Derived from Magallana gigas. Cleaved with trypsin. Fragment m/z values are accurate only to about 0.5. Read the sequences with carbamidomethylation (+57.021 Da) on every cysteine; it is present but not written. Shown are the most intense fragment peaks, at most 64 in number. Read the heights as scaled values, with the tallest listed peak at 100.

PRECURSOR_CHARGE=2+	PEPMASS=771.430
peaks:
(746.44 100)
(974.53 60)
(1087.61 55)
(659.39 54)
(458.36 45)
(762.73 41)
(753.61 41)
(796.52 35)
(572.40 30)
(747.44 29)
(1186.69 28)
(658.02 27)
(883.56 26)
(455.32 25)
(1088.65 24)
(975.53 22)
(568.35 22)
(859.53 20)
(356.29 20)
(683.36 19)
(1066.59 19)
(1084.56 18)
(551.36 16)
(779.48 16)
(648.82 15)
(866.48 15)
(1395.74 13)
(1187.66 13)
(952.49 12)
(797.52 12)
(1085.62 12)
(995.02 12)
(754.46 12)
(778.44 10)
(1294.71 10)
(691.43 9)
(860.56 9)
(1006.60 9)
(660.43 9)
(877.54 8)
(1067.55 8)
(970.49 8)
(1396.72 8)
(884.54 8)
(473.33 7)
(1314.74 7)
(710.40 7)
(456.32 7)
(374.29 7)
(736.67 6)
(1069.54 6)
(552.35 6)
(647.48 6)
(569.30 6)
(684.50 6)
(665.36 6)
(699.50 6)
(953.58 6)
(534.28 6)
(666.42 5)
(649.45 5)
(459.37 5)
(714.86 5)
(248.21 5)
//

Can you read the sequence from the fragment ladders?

Precursor (2+) at m/z 771.430: neutral mass 1540.845 Da.

Starting from water plus a proton (19.018), the y series reads from the C-terminus:
y2 248.21: +229.19 = possibly D + N, or K/Q + T
y4 458.36: +210.15 = possibly L/I + P
y5 572.40: +114.04 = N
y6 659.39: +86.99 = S
y7 746.44: +87.05 = S
y8 859.53: +113.09 = L/I
y9 974.53: +115.00 = D
y10 1087.61: +113.08 = L/I
y11 1186.69: +99.08 = V
y12 1314.74: +128.05 = K/Q
From the final y ion to the whole peptide (MH+): 227.11 = possibly A + R, or K/Q + V, or L/I + N

b ions: N-terminus first, starting mass one proton (1.007):
b? 356.29: +355.28 = an open gap
b? 455.32: +99.03 = V
b? 568.35: +113.03 = L/I
b? 683.36: +115.01 = D
b? 796.52: +113.16 = L/I
b? 883.56: +87.04 = S
b? 970.49: +86.93 = S
b? 1084.56: +114.07 = N
b? 1294.71: +210.15 = possibly L/I + P
b? 1395.74: +101.03 = T
Between the last b ion and the whole peptide (MH+ - H2O): 128.10 = K/Q

The steps fix [227.11](K/Q)VLDLSSN[210.15]T(K/Q), where a mass stands for residues that they leave open. L = Leu or Ile.

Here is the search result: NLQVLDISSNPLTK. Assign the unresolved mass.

227.11 = NL (calculated 227.127)
210.15 = PL (calculated 210.137)
Calculated mass 1540.846 Da; observed 1540.845 Da.

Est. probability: 99%
Peak assignments:
248.21: y(2)
356.29: b(3)
455.32: b(4)
456.32: b(4) isotope
458.36: y(4)
459.37: y(4) isotope
551.36: b(5)-NH3
552.35: b(5)-NH3 isotope
568.35: b(5)
569.30: b(5) isotope
572.40: y(5)
658.02: y(12)^2+
659.39: y(6)
660.43: y(6) isotope
665.36: b(6)-H2O
683.36: b(6)
684.50: b(6) isotope
746.44: y(7)
747.44: y(7) isotope
762.73: prec-H2O^2+
778.44: b(7)-H2O
779.48: b(7)-NH3
796.52: b(7)
797.52: b(7) isotope
859.53: y(8)
860.56: y(8) isotope
866.48: b(8)-NH3
883.56: b(8)
884.54: b(8) isotope
952.49: b(9)-H2O
970.49: b(9)
974.53: y(9)
975.53: y(9) isotope
1066.59: b(10)-H2O
1069.54: y(10)-H2O
1084.56: b(10)
1085.62: b(10) isotope
1087.61: y(10)
1088.65: y(10) isotope
1186.69: y(11)
1187.66: y(11) isotope
1294.71: b(12)
1314.74: y(12)
1395.74: b(13)
1396.72: b(13) isotope